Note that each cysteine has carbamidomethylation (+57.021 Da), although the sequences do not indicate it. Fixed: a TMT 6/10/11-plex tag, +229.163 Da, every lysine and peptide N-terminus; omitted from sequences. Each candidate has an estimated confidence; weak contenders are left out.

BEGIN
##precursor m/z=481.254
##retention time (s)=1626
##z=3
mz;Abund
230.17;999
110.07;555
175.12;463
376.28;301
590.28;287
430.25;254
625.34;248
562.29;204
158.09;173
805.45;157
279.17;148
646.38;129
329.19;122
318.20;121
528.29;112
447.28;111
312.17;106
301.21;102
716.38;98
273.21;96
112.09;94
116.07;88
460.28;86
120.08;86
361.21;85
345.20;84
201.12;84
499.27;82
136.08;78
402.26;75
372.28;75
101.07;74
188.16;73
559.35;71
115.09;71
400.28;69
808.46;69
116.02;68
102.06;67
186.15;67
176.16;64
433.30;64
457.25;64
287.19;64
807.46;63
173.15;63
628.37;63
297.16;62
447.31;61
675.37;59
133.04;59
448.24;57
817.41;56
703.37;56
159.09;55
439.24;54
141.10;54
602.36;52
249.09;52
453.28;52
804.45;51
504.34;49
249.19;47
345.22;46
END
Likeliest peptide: AECLNPAQPGR 99%
Modifications: only the fixed ones | Monoisotopic mass: 1440.7346 Da | Matched intensity: 50% | Bond coverage: 9 of 10 | Protein's organism: Mus musculus | Order not fixed by the main ion series: P9-G10
Peak assignments: 101.07 imm. Q, 102.06 imm. E, 112.09 imm. R-NH3, 133.04 imm. C(cam), 158.09 y1-NH3, 175.12 y1, 230.17 cleaved tag, 273.21 a1, 297.16 PAQ internal, 301.21 b1, 312.17 y3-NH3, 329.19 y3, 402.26 a2, 430.25 b2, 439.24 y4-H2O, 457.25 y4, 528.29 y5, 562.29 a3, 590.28 b3, 625.34 y6, 675.37 a4, 703.37 b4, 817.41 b5

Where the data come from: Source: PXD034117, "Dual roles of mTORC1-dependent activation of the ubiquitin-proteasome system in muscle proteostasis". The sample derives from Mus musculus. Recorded for this sample: material: skeletal muscle. The peptides come from proteins digested with trypsin. Acquired on Q Exactive HF.